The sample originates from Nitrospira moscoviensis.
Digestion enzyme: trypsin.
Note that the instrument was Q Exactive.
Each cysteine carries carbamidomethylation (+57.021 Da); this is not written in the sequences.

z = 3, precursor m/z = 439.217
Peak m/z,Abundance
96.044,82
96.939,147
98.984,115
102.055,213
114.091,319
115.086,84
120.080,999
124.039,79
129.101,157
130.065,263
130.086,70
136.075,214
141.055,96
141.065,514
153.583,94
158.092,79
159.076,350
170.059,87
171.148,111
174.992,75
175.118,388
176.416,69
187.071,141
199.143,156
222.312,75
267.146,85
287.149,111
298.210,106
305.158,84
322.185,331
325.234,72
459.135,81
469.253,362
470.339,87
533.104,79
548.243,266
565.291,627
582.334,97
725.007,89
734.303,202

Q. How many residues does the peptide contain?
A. It contains 10 residues.

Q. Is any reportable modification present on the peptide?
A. No.

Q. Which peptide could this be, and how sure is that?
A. GEFREDLFFR (0.99)

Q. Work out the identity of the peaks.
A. 102.055 [immonium E], 120.080 [immonium F], 158.092 [y1-NH3], 159.076 [a2], 175.118 [y1], 187.071 [b2], 305.158 [y2-NH3], 322.185 [y2], 469.253 [y3], 548.243 [int(FRED)], 565.291 [y8++], 582.334 [y4], 734.303 [b6]

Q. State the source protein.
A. Sigma-54 dependent transcriptional regulator (atoC, A0A0K2GEN3), residues 295 to 304.

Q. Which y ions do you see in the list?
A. y1, y2, y3, y4 and y8.